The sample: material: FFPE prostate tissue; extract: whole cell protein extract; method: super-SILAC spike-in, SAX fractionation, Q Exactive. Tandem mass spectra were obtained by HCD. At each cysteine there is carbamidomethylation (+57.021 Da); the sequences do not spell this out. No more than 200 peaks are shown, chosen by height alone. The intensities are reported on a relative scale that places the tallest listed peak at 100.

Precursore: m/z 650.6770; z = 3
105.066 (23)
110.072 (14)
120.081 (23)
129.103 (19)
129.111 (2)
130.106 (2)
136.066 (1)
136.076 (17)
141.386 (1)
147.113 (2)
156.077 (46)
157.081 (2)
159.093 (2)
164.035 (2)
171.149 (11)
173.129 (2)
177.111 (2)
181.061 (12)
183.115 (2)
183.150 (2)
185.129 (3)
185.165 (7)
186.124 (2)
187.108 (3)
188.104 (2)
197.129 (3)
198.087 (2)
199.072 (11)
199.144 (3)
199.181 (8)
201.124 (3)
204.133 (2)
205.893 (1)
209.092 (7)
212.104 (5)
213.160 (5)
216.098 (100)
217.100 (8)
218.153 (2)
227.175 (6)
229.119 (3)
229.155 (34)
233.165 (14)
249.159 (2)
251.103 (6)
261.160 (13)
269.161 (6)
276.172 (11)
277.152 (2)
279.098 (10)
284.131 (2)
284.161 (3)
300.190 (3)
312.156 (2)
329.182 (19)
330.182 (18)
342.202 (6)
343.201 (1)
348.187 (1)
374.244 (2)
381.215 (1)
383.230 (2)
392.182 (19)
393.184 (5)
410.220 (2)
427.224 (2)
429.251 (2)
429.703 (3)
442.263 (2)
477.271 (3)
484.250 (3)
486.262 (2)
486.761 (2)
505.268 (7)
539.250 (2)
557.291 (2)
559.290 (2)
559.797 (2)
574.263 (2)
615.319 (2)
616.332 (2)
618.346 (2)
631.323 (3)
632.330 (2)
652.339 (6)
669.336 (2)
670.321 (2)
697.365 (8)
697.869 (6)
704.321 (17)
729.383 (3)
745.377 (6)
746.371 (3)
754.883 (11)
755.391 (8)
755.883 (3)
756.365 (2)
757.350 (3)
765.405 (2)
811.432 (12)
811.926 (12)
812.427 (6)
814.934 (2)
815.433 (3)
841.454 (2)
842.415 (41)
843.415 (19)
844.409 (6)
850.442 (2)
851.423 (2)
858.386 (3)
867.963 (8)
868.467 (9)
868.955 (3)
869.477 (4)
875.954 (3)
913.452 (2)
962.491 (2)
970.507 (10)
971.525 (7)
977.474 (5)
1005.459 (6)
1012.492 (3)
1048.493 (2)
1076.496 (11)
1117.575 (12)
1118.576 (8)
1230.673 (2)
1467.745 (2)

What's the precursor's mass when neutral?
1949.009 Da, i.e. (m/z − 1.00728) × 3.

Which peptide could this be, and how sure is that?
SQILDYLFKPNFGASLH (0.99)

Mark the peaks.
| m/z | ion |
|---|---|
| 110.07 | Imm-H |
| 120.08 | Imm-F |
| 136.08 | Imm-Y |
| 156.08 | y1 |
| 157.08 | y1 13C |
| 173.13 | internal SL-CO |
| 183.12 | internal SL-H2O |
| 188.10 | a2 |
| 198.09 | b2-H2O |
| 199.07 | b2-NH3 |
| 199.18 | internal IL-CO |
| 201.12 | internal SL |
| 212.10 | internal PN |
| 216.10 | b2 |
| 217.10 | b2 13C |
| 227.18 | internal IL |
| 229.12 | internal LD |
| 233.17 | internal LF-CO |
| 251.10 | internal DY-CO |
| 261.16 | internal LF |
| 269.16 | y2 |
| 276.17 | internal FK |
| 279.10 | internal DY |
| 312.16 | b3-NH3 |
| 329.18 | b3 |
| 342.20 | internal ILD |
| 392.18 | internal LDY |
| 393.18 | internal LDY 13C |
| 427.22 | y4 |
| 442.26 | b4 |
| 484.25 | y5 |
| 505.27 | internal ILDY |
| 539.25 | internal DYLF |
| 557.29 | b5 |
| 559.29 | y10²⁺ |
| 559.80 | y10²⁺ 13C |
| 574.26 | internal PNFGAS |
| 631.32 | y6 |
| 632.33 | y6 13C |
| 697.37 | y12²⁺ |
| 697.87 | y12²⁺ 13C |
| 745.38 | y7 |
| 746.37 | y13-NH3²⁺ |
| 754.88 | y13²⁺ |
| 755.39 | y13²⁺ 13C |
| 811.43 | y14²⁺ |
| 811.93 | y14²⁺ 13C |
| 812.43 | y14²⁺ 13C2 |
| 815.43 | b7-H2O |
| 842.42 | y8 |
| 843.42 | y8 13C |
| 867.96 | y15²⁺ |
| 868.47 | y15²⁺ 13C |
| 962.49 | b8-H2O |
| 970.51 | y9 |
| 1117.58 | y10 |
| 1118.58 | y10 13C |
| 1230.67 | y11 |

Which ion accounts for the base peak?
At m/z 216.098: b2, corresponding to the first 2 residues (SQ), charge 1+.

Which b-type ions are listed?
b2, b3, b4 and b5.